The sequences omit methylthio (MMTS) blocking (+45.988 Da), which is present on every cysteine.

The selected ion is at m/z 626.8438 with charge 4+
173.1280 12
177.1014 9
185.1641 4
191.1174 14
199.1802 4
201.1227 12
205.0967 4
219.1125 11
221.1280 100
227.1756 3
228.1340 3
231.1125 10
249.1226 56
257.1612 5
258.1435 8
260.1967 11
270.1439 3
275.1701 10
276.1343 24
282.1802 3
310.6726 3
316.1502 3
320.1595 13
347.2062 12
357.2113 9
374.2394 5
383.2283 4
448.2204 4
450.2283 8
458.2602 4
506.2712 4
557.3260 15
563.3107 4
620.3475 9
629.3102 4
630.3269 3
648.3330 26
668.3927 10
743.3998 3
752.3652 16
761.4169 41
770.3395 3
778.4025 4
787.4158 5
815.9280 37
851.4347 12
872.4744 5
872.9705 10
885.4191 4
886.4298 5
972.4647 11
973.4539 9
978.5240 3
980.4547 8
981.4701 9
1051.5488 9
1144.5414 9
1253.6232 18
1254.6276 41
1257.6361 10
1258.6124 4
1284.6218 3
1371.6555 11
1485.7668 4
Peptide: GFKDSLLIGDQTRPDIFNLNIK (0.90)
Monoisotopic mass: 2503.3435 Da; Error: +1.0 ppm; Intensity explained: 25%; Bonds covered: 8 of 21; Precursor neutral mass: 2503.346 Da; Order taken from the database: G1-F2, K3-D4, S5-L6, D10-L19, I21-K22
What each peak is:
761.4169 b7
815.9280 y14^2
648.3330 b6
260.1967 y2
872.9705 y15^2 M+1
1257.6361 b12-H2O
177.1014 a2
357.2113 y3-NH3
872.4744 y15^2
787.4158 y13^2
374.2394 y3
448.2204 b4
205.0967 b2
316.1502 internal-DSL
630.3269 b6-H2O
743.3998 b7-H2O

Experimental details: This sample is of Saccharomyces cerevisiae origin. Conditions of this sample: material: whole cell lysate, affinity pulldown eluate; medium: YPD; time: mid-exponential phase. The proteins underwent trypsin digestion. The peptides were measured on Q Exactive.